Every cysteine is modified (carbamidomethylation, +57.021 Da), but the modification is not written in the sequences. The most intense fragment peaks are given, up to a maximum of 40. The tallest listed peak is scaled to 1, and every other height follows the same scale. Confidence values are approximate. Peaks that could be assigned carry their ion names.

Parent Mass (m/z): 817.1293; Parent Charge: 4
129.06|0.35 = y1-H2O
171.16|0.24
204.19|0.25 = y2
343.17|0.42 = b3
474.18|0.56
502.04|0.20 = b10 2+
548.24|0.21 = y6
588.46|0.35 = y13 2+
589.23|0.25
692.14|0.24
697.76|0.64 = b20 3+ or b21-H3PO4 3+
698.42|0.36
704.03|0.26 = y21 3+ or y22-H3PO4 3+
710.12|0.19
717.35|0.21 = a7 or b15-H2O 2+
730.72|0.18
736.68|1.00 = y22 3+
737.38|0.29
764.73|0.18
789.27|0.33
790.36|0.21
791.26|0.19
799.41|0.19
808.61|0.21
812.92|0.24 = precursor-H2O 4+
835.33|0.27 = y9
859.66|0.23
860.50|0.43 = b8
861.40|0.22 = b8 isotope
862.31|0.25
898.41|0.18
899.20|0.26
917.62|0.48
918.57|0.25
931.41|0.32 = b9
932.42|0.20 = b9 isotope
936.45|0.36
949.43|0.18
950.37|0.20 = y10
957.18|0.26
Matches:
1. KDVSLDSDAAGPPTPCKPSS(ph)PGADSSLSSAVGK 0.60
2. KDVSLDSDAAGPPTPCKPS(ph)SPGADSSLSSAVGK 0.15
3. KDVSLDSDAAGPPT(ph)PCKPSSPGADSSLSSAVGK 0.05
4. another sequence or form 0.20
Measured neutral mass: 3264.488 Da

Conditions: Proteins were cut into peptides with trypsin. Fragmentation used: HCD. Fragment m/z values are accurate only to about 0.5.